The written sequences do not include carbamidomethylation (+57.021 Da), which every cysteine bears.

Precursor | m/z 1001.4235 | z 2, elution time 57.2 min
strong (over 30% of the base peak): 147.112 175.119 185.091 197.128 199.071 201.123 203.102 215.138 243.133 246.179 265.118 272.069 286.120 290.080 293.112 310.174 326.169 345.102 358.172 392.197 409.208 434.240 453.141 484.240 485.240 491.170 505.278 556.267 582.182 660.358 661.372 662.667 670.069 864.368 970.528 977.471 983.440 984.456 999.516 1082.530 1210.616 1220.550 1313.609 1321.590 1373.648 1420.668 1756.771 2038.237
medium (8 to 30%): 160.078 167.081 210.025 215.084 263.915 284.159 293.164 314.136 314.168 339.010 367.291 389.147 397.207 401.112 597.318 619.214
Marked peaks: y1 = 147.11, y2 = 246.18, a2 = 265.12, b2 = 293.11, int CEV = 389.15, y4 = 434.24, b3 = 453.14, y5 = 505.28, b4 = 582.18, y8 = 864.37, y11 = 1220.55, y12 = 1321.59, y13 = 1420.67
Ranking:
  YECEVTNELEDDAGMVK, near certain, 99%
Modifications: only the fixed ones; Elemental formula: C82H128N20O34S2; Mass error: -0.9 ppm; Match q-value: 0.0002; Neutral mass: 2000.832 Da; Order not shown by the fragments: Y1-E2, N7-L9, E10-D12, G14-M15

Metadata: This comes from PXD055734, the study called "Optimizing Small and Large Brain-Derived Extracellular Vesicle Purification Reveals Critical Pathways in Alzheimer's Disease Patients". The analysed material came from Homo sapiens. Experimental condition: material: brain-derived extracellular vesicles (prefrontal cortex, post-mortem); clinical group: Alzheimer's disease; extract: enriched-small extracellular vesicles; brain dissociation enzyme: collagenase. Digestion protease: trypsin. Setup: Q Exactive, HCD.